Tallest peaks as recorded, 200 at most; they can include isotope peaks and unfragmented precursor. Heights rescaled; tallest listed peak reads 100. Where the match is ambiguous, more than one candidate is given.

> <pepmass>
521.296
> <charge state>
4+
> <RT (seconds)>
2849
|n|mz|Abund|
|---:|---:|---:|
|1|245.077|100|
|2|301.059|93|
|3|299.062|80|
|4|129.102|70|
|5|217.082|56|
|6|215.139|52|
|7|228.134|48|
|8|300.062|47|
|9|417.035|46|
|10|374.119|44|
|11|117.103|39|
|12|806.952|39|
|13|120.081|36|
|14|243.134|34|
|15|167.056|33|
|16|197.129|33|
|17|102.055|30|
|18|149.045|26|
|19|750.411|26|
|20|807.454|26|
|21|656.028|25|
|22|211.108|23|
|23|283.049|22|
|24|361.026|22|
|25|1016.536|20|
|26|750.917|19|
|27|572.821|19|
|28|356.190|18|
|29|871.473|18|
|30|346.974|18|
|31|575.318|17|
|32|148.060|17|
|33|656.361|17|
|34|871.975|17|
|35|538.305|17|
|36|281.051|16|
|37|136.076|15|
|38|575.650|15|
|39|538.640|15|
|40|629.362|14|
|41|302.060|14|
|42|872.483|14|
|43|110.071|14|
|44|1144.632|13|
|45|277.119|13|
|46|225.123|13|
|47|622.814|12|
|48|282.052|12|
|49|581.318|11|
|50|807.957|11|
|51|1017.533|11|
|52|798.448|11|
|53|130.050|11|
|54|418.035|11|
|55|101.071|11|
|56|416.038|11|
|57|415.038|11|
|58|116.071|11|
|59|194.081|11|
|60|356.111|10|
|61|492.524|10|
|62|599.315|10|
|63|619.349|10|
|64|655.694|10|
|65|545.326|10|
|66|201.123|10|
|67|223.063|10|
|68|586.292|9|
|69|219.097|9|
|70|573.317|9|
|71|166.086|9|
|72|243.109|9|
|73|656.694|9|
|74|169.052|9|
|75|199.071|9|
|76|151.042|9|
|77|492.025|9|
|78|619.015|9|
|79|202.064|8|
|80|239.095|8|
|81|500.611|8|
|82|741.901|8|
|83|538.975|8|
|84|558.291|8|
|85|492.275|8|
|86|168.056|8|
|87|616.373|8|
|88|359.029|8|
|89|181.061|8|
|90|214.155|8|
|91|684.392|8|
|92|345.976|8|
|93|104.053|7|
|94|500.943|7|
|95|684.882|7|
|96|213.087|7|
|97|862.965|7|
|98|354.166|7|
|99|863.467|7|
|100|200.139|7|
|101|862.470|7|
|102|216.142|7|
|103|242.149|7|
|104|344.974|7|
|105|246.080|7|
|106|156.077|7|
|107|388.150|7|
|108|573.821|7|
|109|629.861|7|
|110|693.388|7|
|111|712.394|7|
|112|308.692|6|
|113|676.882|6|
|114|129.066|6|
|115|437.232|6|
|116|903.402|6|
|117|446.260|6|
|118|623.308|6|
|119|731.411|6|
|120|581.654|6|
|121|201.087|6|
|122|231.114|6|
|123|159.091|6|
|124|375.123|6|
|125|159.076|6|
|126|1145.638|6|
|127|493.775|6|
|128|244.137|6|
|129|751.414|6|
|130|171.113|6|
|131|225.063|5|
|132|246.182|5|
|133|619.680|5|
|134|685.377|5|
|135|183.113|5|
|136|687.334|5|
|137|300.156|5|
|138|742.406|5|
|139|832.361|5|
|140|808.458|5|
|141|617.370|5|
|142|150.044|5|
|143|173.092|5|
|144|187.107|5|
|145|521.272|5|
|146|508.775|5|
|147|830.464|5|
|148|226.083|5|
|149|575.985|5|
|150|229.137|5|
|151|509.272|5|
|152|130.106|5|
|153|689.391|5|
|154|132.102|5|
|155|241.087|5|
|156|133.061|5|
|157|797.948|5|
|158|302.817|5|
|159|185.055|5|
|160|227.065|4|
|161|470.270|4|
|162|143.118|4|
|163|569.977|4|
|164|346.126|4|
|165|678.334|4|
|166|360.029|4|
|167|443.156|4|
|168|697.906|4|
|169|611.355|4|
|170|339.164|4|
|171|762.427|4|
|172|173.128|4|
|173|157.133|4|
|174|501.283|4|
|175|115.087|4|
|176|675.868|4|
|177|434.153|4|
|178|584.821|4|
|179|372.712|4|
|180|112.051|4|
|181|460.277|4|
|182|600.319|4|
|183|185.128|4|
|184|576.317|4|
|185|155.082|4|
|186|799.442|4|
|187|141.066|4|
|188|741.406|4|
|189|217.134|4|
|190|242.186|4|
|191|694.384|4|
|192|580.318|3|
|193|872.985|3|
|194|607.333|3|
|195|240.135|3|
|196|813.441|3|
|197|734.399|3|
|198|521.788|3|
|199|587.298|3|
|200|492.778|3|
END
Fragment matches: b2 at 228.134; y14++ at 806.952; E immonium at 102.055; y13++ at 750.411; y14++ isotope at 807.454; b2-NH3 at 211.108; y9 at 1016.536; y13++ isotope at 750.917; y10++ at 572.821; internal LNQ at 356.190; y15++ at 871.473; y1 at 148.060; y15++ isotope at 871.975; y14+++ at 538.305; y14+++ isotope at 538.640; y11++ at 629.362; y15++ 2nd isotope at 872.483; y10 at 1144.632; y15+++ at 581.318; y14++ 2nd isotope at 807.957; y9 isotope at 1017.533; y14-NH3++ at 798.448; y1-H2O at 130.050; Q immonium at 101.071; y16+++ isotope at 619.349; y2 at 219.097; y16+++ at 619.015; y13+++ at 500.611; y13-NH3++ at 741.901; y14+++ 2nd isotope at 538.975; y5 at 616.373; y12-H2O++ at 684.392; y13+++ isotope at 500.943; y12-NH3++ at 684.882; y15-H2O++ isotope at 862.965; y15-H2O++ 2nd isotope at 863.467; a2 at 200.139; y15-H2O++ at 862.470; y11++ isotope at 629.861; y12++ at 693.388; y5++ at 308.692; y6 at 731.411; y15+++ isotope at 581.654; y2-H2O at 201.087; y10 isotope at 1145.638; y13++ 2nd isotope at 751.414; y16+++ 2nd isotope at 619.680; y13-NH3++ isotope at 742.406; y14++ 3rd isotope at 808.458; y9++ at 508.775; y7 at 830.464; b2 isotope at 229.137; y9++ isotope at 509.272; y14-H2O++ at 797.948; y4 at 460.277; y13-H2O++ at 741.406; y15++ 3rd isotope at 872.985; y7-NH3 at 813.441
Candidate sequences:
1. VQLELNQIKGEVDRKLAE (secure)
PTMs: none | Calculated mass: 2081.1481 Da | Backbone bonds with an ion: 14 of 17 | Precursor neutral mass: 2081.155 Da | Order not shown by the fragments: V1-Q2, G10-E11, K15-L16

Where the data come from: Sample origin: Siniperca chuatsi. Recorded for this sample: material: fermented fish (Chouguiyu); treatment: spontaneous fermentation; time: 8 days fermentation; extract: peptide extract (0.01 M HCl, ethanol deproteinised). Was there a digestion step? No, the peptides were measured without protease treatment. Instrument = Q Exactive HF; fragmentation = HCD.